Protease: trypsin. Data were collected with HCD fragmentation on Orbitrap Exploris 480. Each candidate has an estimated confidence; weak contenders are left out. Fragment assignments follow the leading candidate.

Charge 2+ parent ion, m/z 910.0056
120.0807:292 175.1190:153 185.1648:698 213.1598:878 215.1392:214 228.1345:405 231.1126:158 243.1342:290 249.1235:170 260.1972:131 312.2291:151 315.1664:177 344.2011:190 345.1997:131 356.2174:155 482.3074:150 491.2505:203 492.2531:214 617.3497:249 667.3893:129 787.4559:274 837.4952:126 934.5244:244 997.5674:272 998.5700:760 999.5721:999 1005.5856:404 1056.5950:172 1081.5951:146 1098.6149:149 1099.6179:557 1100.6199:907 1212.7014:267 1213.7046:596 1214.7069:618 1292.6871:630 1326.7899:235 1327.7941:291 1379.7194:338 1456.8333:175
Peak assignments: 213.1598 (b(2)), 185.1648 (a(2)), 1292.6871 (y(11)), 1379.7194 (y(12)), 120.0807 (imm(F)), 787.4559 (y(7)), 617.3497 (y(5)), 934.5244 (y(8)), 315.1664 (int VQS), 356.2174 (int IIE), 312.2291 (b(3)), 1081.5951 (y(9)), 260.1972 (y(2))
Top candidate: VIVQSPNFFGIIEDLK
Assignment confidence: very high, 99%
Close rivals: nothing close
Mods: none; Molecular formula: C86H135N19O24; Monoisotopic mass: 1817.9927 Da; Explained intensity: 33%; Backbone bonds with an ion: 9 of 15; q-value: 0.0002; Precursor neutral mass: 1817.997 Da